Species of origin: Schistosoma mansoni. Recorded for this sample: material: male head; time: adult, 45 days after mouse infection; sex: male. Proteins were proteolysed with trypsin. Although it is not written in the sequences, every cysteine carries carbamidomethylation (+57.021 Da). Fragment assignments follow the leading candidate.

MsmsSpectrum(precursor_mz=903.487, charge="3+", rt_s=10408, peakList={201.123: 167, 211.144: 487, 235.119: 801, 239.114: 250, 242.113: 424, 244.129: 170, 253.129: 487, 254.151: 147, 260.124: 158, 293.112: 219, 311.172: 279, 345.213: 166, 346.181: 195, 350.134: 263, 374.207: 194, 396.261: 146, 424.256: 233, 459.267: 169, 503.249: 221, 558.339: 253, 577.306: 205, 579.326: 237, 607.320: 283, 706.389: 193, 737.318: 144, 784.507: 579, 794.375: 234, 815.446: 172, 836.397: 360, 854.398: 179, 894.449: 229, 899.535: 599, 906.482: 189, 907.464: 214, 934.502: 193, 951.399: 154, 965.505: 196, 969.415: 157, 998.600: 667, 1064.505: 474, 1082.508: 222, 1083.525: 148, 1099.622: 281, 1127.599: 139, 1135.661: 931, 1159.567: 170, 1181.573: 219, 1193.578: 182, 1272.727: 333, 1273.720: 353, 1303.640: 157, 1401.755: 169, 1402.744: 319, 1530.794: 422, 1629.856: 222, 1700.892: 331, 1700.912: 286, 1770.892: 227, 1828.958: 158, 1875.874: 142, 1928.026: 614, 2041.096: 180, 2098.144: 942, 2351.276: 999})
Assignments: y3 +GNR (346.181) | y4 +I (459.267) | y5 +V (558.339) | y7 +LI (784.507) | y8 +D (899.535) | y9 +V (998.600) | y10 +H (1135.661) | y11 +H (1272.727) | y12 +E (1401.755) | y13 +E (1530.794) | y14 +V (1629.856) | y14^2 (815.446) | y15 +A (1700.912) | y16 +Q (1828.958) | y17 +V (1928.026) | y18 +I (2041.096) | y19 +G (2098.144) | y21^2 +GV (1127.599) | y22 +P (2351.276) | y16-NH3^2 (906.482) | b3-H2O (253.129) | internal SPG (242.113) | internal GVS (244.129) | internal PGV (254.151) | internal PGVG (311.172) | internal PGVGI (424.256) | y11 13C (1273.720)
Peptide candidates:
  NGVSPGVGIVQAVEEHHVDLIVIGNR: secure, 99%
PTMs: none
Chemical formula: C118H194N36O37
Bonds covered: 18 of 25
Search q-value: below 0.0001
Protein: Usp domain-containing protein (A0A5K4FGW4)
Position in protein: 100-125
Organism: Schistosoma mansoni
Residues whose order the peaks leave open: N1-S4, G6-V7, G24-R26